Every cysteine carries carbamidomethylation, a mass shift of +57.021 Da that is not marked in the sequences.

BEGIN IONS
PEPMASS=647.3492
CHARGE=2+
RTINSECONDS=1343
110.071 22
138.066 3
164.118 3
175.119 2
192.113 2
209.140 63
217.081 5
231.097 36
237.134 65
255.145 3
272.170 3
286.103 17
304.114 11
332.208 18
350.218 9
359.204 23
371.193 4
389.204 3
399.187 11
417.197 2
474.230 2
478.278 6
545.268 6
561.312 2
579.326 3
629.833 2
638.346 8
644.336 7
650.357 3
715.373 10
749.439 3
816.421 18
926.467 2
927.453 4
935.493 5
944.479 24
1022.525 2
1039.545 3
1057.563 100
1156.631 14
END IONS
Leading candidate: HVLQTAVADSPR (0.99)
Modifications: none
Chemical formula: C55H92N18O18
Calculated mass: 1292.6837 Da
Order not shown by the fragments: none
Annotation: 110.07 imm H; 175.12 y1; 209.14 a2; 237.13 b2; 255.15 y2-NH3; 272.17 y2; 332.21 b3-H2O; 350.22 b3; 359.20 y3; 474.23 y4; 478.28 b4; 545.27 y5; 561.31 b5-H2O; 579.33 b5; 638.35 parent-H2O²⁺; 644.34 y6; 650.36 b6; 715.37 y7; 816.42 y8; 926.47 y9-H2O; 927.45 y9-NH3; 935.49 b9; 944.48 y9; 1022.53 b10; 1039.55 y10-H2O; 1057.56 y10; 1156.63 y11

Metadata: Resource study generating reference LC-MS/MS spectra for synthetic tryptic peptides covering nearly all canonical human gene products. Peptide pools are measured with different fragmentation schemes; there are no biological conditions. Conditions of this sample: run type: standard. Fragmentation: HCD. Origin: chemical peptide synthesis.